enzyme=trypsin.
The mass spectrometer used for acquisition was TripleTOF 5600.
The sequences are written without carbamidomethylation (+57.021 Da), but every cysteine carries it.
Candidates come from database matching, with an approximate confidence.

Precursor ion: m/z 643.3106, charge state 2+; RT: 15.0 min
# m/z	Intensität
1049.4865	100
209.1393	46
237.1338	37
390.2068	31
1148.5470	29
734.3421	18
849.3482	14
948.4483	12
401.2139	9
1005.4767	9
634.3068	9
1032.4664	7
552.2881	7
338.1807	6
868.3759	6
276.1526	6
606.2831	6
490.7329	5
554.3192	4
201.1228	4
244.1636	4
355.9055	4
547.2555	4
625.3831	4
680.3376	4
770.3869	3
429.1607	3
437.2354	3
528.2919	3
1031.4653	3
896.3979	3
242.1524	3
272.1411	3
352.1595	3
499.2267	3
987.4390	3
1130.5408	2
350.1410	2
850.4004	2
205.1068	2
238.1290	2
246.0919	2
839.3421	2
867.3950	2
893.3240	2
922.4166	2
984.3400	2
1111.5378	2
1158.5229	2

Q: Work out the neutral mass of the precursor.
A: From (m/z − 1.00728) × 2 we get 1284.607 Da.

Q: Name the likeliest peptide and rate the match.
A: HVTVDQTDTNR (prob. 99%)

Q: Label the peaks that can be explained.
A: 201.12 [int(VT)]; 209.14 [a2]; 237.13 [b2]; 338.18 [b3]; 390.21 [y3]; 499.23 [b9^2+]; 547.26 [b10-H2O^2+]; 552.29 [b5]; 606.28 [y5]; 634.31 [precursor-H2O^2+]; 680.34 [b6]; 734.34 [y6]; 896.40 [b8]; 948.45 [y8]; 1031.47 [y9-H2O]; 1032.47 [y9-NH3]; 1049.49 [y9]; 1130.54 [y10-H2O]; 1148.55 [y10]

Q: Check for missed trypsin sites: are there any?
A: No, none.

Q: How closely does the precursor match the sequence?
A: Theoretical m/z 643.3102; mass error +0.6 ppm.